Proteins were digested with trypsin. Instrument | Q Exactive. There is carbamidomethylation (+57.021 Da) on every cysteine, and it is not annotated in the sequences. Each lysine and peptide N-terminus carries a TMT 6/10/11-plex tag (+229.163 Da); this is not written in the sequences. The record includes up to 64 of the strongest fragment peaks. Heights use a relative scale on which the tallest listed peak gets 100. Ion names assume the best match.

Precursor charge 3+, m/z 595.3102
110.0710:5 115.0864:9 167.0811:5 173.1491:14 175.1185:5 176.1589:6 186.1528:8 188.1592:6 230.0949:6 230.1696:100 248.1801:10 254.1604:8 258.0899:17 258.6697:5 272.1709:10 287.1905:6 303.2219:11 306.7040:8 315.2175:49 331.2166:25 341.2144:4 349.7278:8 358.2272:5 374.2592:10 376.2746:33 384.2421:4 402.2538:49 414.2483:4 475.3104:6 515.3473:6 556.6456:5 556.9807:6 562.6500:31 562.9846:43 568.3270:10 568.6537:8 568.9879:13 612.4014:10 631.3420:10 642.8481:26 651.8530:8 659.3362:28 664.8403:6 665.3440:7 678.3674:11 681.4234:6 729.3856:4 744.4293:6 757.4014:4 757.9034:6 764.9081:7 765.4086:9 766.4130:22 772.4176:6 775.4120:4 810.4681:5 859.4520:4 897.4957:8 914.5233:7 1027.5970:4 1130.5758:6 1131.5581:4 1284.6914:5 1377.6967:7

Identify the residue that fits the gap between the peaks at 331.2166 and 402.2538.
The gap equals 71.0372 and corresponds to alanine (A), which has a residue mass of 71.0371.

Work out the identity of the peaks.
y1	376.2746
y3 2+	315.2175
b1	331.2166
b2	402.2538
b4	659.3362
b5	772.4176
b6	859.4520
y2-NH3	515.3473
y3-NH3	612.4014
y3-NH3 2+	306.7040
y4-H3PO4 2+	349.7278
y5-H3PO4 2+	414.2483
y6-H3PO4	914.5233
y7-H3PO4	1027.5970
y9-H3PO4	1284.6914
y9-H3PO4 2+	642.8481
y10-H3PO4 2+	678.3674
b2-H2O	384.2421
a1	303.2219
a2	374.2592
a4	631.3420
a5	744.4293
precursor-H3PO4 3+	562.6500
internal PC-CO	230.0949
internal PR	254.1604
internal PC	258.0899
tag ion	230.1696
precursor-H3PO4 3+ iso1	562.9846

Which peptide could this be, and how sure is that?
1. TAPCISES(+79.97)PRK - confident

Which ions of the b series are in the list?
b1, b2, b4, b5 and b6.

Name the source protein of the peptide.
GAS2-like protein 3 (GAS2L3, Q86XJ1), residues 424 to 434.